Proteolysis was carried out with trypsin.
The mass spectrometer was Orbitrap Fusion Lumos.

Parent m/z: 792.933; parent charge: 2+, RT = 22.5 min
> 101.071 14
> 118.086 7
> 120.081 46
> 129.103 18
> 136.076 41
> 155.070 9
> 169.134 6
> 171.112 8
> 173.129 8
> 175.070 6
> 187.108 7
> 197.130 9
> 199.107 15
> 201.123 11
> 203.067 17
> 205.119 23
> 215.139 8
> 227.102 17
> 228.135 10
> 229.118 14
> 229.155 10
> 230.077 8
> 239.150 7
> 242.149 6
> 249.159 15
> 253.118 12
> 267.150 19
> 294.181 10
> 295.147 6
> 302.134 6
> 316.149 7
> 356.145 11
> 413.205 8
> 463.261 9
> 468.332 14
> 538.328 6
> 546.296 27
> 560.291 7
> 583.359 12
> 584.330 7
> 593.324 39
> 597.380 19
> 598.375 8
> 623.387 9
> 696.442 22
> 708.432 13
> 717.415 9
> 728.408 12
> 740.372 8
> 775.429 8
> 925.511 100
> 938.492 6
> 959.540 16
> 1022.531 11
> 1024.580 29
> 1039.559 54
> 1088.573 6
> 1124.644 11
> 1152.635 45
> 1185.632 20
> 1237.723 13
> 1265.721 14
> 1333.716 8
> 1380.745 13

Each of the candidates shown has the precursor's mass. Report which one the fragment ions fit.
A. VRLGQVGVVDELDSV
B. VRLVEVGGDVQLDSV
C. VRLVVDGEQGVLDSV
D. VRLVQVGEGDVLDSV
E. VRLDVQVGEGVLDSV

The answer is B.

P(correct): 99%
Marked peaks:
b(9)	925.511
b(11)	1152.635
b(10)	1024.580
y(2)	205.119
b(6)	696.442
b(5)	597.380
b(4)	468.332
b(12)	1265.721
immonium Q	101.071
a(12)	1237.723
b(13)	1380.745
a(11)	1124.644
b(9)++	463.261
internal-GGD	230.077
b(2)-NH3	239.150
internal-LDS	316.149
y(1)	118.086
y(2)-H2O	187.108
y(3)-H2O	302.134